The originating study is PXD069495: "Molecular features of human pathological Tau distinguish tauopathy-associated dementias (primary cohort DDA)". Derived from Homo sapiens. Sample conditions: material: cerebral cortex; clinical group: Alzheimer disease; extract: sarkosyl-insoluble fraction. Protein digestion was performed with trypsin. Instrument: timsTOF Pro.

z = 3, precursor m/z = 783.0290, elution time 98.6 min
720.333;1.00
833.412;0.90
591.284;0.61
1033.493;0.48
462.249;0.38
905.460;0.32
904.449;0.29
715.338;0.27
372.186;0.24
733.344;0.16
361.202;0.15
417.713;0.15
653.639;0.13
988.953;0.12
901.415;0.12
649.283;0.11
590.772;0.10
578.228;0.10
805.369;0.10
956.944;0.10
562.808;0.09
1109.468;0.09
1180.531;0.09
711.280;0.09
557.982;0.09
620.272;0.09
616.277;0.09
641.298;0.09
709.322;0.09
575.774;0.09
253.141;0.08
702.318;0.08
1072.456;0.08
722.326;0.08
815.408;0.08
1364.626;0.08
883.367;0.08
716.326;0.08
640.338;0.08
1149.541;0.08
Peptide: VASNPYTWFTM(ox)EALEETWR 0.99
Chemical formula: C107H151N25O33S
Precursor mass error: +1.1 ppm
Bond coverage: 11 of 18
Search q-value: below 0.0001
Organism: Homo sapiens
Precursor neutral mass: 2346.065 Da
Peak labels: 361.20 = y2, 372.19 = b4, 462.25 = y3, 590.77 = y9++, 591.28 = y4, 641.30 = y10++, 702.32 = y5-H2O, 715.34 = b7-H2O, 716.33 = b7-NH3, 720.33 = y5, 733.34 = b7, 815.41 = y6-H2O, 833.41 = y6, 901.42 = b8-H2O, 904.45 = y7, 905.46 = y7 13C, 1033.49 = y8, 1149.54 = b10-H2O, 1180.53 = y9